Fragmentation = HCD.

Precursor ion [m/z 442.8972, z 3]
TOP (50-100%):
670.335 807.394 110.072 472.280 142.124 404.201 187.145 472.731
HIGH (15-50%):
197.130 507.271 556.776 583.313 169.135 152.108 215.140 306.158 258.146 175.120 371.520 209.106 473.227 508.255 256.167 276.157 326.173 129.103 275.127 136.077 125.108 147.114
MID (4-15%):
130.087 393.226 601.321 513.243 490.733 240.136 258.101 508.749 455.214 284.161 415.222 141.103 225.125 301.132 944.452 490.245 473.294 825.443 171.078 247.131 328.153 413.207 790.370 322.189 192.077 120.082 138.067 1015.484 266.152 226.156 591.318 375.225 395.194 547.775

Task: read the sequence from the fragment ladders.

Precursor: m/z 442.8972; charge: 3+; neutral mass: 1325.670 Da.

For the y series, read from the C-terminus and start from water plus a proton (19.018):
y1 175.120: +156.102 = R
y2 322.189: +147.069 = F
y3 393.226: +71.037 = A
y4 507.271: +114.045 = N
y5 670.335: +163.064 = Y
y6 807.394: +137.059 = H
y7 944.452: +137.058 = H
y8 1015.484: +71.032 = A
How far from the last y ion to MH+? 311.19 = an unassigned stretch

Combined: <gap 311.19>AHHYNAFR. These steps give only the mass of each gap.

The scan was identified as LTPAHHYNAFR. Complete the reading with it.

The gap of 311.19 is LTP, calculated 311.185.
Its calculated mass is 1325.663 Da, and the precursor gives 1325.670.

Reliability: 0.99
Peak annotations: imm(H) at 110.072, imm(F) at 120.082, imm(Y) at 136.077, y1 at 175.120, a2 at 187.145, b2-18 at 197.130, AH internal at 209.106, b2 at 215.140, HH-28 internal at 247.131, HH internal at 275.127, HY internal at 301.132, PAH internal at 306.158, y2 at 322.189, y9^3 at 371.520, y3 at 393.226, y6^2 at 404.201, y7^2 at 472.731, y4-17 at 490.245, y4 at 507.271, y9^2 at 556.776, y5 at 670.335, y6-17 at 790.370, y6 at 807.394, y7 at 944.452, y8 at 1015.484